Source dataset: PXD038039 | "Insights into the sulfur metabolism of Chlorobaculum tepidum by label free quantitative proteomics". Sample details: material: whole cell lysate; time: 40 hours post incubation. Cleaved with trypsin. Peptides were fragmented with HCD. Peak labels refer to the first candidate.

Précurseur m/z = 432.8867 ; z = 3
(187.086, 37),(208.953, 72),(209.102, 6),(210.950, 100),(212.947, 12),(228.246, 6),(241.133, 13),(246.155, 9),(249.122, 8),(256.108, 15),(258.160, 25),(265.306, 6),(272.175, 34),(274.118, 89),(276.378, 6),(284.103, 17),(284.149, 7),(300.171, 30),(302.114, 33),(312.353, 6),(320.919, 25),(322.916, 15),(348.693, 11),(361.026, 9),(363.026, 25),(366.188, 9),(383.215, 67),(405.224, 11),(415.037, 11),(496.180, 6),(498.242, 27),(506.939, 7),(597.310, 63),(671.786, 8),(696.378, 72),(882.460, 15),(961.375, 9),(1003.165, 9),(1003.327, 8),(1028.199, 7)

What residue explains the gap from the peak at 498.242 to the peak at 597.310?
Delta = 99.068; match: valine (V) (residue mass 99.068).

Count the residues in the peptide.
10 residues long.

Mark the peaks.
| m/z | ion |
|---|---|
| 246.155 | y2+ |
| 383.215 | y3+ |
| 498.242 | y4+ |
| 597.310 | y5+ |
| 696.378 | y6+ |
| 348.693 | y6++ |
| 882.460 | y7+ |
| 302.114 | b2+ |
| 366.188 | y3-NH3+ |
| 284.103 | b2-H2O+ |
| 274.118 | a2+ |
| 209.102 | internal-HA |
| 272.175 | internal-WL-CO |
| 300.171 | internal-WL |

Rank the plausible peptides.
DWLWVVDHAR 99%

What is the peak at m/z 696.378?
The annotation at m/z 696.378 is y6+, which stands for the last 6 residues (VVDHAR), charge 1+.